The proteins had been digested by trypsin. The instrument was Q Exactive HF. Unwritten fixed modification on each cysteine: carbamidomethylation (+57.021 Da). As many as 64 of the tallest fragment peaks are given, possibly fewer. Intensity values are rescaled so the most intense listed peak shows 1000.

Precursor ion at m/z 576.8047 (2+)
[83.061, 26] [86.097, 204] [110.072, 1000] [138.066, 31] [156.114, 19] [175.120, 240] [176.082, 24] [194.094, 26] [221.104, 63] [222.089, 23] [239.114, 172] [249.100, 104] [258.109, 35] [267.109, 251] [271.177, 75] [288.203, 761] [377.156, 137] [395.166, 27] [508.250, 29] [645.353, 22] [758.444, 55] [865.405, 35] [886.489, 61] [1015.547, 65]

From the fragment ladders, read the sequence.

The precursor appears at m/z 576.8047 with charge 2+; its neutral mass is 1151.595 Da.

Starting from water plus a proton (19.018), the y series reads from the C-terminus:
y1 175.120: +156.102 = R
y2 288.203: +113.083 = L/I
y(n) 645.353: +357.150 = unidentified residues
y(n) 758.444: +113.091 = L/I
y(n) 886.489: +128.045 = Q
y(n) 1015.547: +129.058 = E
The last y ion falls 137.06 short of MH+, which corresponds to H

b ions read from the N-terminal end; the starting point is a proton (1.007):
b2 267.109: +266.102 = a gap (could be E + H, in either order)
b3 395.166: +128.057 = Q
b4 508.250: +113.084 = L/I
b(n) 865.405: +357.155 = unidentified residues
Final b -> MH+ less water: 269.19 = a gap (could be L/I + R, in either order)

Together the steps give HEQL<357.155>LR, with each open stretch written as its mass. L is written for L/I.

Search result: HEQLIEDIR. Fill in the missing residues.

- IED: calculated 357.154, observed 357.155
The peptide's calculated mass is 1151.593 Da.

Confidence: 99%
Labelled peaks: 86.097 is immonium L/I | 110.072 is immonium H | 175.120 is y1 | 239.114 is a2 | 249.100 is b2-H2O | 258.109 is internal-EQ | 267.109 is b2 | 271.177 is y2-NH3 | 288.203 is y2 | 377.156 is b3-H2O | 395.166 is b3 | 508.250 is b4 | 645.353 is y5 | 758.444 is y6 | 865.405 is b7 | 886.489 is y7 | 1015.547 is y8